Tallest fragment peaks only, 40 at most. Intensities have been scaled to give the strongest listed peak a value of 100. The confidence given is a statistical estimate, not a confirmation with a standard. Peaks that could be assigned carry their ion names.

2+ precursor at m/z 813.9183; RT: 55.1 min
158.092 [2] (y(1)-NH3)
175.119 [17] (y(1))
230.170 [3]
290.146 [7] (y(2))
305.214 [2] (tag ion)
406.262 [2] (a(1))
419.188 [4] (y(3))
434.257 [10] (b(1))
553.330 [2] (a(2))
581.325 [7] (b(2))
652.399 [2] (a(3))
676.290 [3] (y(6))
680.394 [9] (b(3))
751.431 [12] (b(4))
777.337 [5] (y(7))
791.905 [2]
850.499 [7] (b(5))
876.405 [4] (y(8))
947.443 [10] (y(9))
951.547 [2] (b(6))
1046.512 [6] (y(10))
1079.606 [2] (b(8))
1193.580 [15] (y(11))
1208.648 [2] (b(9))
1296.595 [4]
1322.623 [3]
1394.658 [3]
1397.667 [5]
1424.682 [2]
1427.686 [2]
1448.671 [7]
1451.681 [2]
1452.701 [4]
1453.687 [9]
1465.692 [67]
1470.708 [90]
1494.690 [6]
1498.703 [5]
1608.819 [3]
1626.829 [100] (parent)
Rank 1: [TMTpro]-EFVAVTGAEEDR
Confidence: very high, 99%
Modified residues: a TMTpro tag on the N-terminus
Elemental formula: C64[13C]7H112N16[15N]2O25
Calculated mass: 1625.8222 Da
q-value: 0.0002
Taxon: Rattus norvegicus

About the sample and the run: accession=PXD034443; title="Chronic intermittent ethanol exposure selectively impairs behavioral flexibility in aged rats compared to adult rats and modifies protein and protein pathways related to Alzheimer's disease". Origin (species): Rattus norvegicus. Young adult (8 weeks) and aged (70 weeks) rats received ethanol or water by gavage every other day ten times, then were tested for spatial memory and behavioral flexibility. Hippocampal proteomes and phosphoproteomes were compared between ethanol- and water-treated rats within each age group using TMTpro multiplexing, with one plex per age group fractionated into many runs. Experimental condition: material: hippocampus; time: young adult (8 weeks old at start); tmt mix: ethanol gavage and water gavage rats; fraction: 13. Proteins were digested with trypsin. The spectra were recorded on Q Exactive HF.